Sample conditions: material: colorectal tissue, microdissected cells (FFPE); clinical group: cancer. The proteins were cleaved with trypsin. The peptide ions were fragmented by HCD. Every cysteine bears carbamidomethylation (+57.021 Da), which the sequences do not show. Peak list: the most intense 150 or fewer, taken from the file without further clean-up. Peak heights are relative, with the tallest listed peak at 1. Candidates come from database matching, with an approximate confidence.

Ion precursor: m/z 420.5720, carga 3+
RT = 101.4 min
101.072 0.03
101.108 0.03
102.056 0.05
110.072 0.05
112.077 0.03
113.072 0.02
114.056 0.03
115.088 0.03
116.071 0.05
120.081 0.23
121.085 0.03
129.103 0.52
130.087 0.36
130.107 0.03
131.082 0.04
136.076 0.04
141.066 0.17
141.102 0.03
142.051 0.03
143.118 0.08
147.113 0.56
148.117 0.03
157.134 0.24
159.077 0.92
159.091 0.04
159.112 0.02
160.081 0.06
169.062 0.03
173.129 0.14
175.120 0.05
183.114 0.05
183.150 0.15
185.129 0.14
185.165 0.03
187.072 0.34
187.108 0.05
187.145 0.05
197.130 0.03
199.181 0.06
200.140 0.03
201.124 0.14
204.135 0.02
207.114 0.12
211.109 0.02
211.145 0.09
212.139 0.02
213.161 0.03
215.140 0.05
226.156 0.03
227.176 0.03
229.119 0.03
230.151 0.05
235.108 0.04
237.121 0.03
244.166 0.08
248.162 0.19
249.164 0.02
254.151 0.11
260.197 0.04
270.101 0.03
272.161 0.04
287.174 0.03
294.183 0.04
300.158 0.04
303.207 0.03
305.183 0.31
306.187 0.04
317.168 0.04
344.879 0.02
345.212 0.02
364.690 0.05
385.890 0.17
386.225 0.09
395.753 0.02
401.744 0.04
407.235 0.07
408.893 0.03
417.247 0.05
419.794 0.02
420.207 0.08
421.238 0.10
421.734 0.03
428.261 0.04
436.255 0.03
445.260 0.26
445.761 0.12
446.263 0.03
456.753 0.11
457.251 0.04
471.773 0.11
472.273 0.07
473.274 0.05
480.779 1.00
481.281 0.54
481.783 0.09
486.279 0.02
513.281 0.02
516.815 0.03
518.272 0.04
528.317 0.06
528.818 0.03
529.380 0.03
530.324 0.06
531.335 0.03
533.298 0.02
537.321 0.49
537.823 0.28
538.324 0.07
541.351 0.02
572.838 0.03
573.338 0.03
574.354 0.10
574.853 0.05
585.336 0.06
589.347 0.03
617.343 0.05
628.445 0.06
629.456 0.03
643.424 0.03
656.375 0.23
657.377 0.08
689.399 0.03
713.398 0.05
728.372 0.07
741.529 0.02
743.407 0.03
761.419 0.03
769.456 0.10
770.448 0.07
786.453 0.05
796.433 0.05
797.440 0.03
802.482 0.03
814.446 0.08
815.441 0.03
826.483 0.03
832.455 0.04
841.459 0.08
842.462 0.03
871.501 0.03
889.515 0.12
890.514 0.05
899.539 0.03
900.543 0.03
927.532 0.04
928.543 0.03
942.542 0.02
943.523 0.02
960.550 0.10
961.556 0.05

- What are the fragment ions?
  {"147.11": "y1", "248.16": "y2", "305.18": "y3", "533.30": "y5", "689.40": "y6", "802.48": "y7", "401.74": "y7^2", "889.52": "y8", "445.26": "y8^2", "960.55": "y9", "480.78": "y9^2", "537.32": "y10^2", "572.84": "y11^2", "187.07": "b2", "300.16": "b3", "129.10": "y1-H2O", "130.09": "y1-NH3", "230.15": "y2-H2O", "116.07": "y2-NH3^2", "287.17": "y3-H2O", "871.50": "y8-H2O", "436.26": "y8-H2O^2", "942.54": "y9-H2O", "943.52": "y9-NH3", "471.77": "y9-H2O^2", "528.32": "y10-H2O^2", "169.06": "b2-H2O", "159.08": "a2", "272.16": "a3", "157.13": "AI-CO internal", "173.13": "SL-CO internal", "183.11": "SL-H2O internal", "185.13": "AI internal", "201.12": "SL internal", "229.12": "LD internal", "428.26": "ASLR internal", "101.11": "imm(K)", "130.11": "y1-H2O iso1", "148.12": "y1 iso1", "160.08": "a2 iso1", "249.16": "y2 iso1", "306.19": "y3 iso1", "445.76": "y8^2 iso1", "446.26": "y8^2 iso2", "472.27": "y9-H2O^2 iso1", "481.28": "y9^2 iso1", "481.78": "y9^2 iso2", "528.82": "y10-H2O^2 iso1", "537.82": "y10^2 iso1", "538.32": "y10^2 iso2", "573.34": "y11^2 iso1", "890.51": "y8 iso1", "961.56": "y9 iso1"}

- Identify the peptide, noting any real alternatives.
  DAIASLRLDGTK
How sure: 99%
Other contenders: none

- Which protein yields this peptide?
  Unconventional myosin-IXb (MYO9B, Q13459), residues 50 to 61.

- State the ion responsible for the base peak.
  m/z 480.779 is assigned as y9^2, that is, the last 9 residues (ASLRLDGTK), charge 2+.